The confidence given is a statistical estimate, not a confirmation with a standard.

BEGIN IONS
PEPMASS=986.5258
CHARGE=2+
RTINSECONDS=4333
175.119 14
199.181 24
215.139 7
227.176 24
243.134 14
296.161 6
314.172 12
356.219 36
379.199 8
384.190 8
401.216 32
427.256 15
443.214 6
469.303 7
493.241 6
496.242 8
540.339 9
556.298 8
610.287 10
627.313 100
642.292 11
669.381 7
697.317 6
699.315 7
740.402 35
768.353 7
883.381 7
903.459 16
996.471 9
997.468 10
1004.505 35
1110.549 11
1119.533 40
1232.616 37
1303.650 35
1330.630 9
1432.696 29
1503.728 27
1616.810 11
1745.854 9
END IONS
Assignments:
| m/z | ion |
|---|---|
| 175.119 | y1 |
| 199.181 | a2 |
| 215.139 | int IE-CO |
| 227.176 | b2 |
| 243.134 | int IE |
| 296.161 | int ELA-H2O |
| 314.172 | int ELA |
| 356.219 | b3 |
| 384.190 | y3-NH3 |
| 401.216 | y3 |
| 427.256 | int IELA |
| 443.214 | int ELAE |
| 469.303 | b4 |
| 540.339 | b5 |
| 610.287 | y5-NH3 |
| 627.313 | y5 |
| 669.381 | b6 |
| 740.402 | y6 |
| 903.459 | y7 |
| 1004.505 | y8 |
| 1119.533 | y9 |
| 1232.616 | y10 |
| 1303.650 | y11 |
| 1432.696 | y12 |
| 1503.728 | y13 |
| 1616.810 | y14 |
| 1745.854 | y15 |
Sequence: IIELAEALDTYIPEPER
ID confidence: 99%
Runners-up: none
Formula: C89H142N20O30
Monoisotopic mass: 1971.0201 Da
Precursor mass error: +8.6 ppm
Intensity explained: 85%
Bonds covered: 13 of 16
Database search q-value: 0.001
Observed mass: 1971.037 Da
Residues the ladder does not order: P13-E14, P15-E16

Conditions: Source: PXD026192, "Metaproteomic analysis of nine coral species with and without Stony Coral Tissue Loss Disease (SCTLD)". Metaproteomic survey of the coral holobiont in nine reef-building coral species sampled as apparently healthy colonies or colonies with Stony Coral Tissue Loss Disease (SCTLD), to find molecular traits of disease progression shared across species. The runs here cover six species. The sample: organism: Diploria labyrinthiformis; material: coral nubbin (tissue with skeleton). Cleavage enzyme: trypsin. Acquired on Orbitrap Fusion Lumos.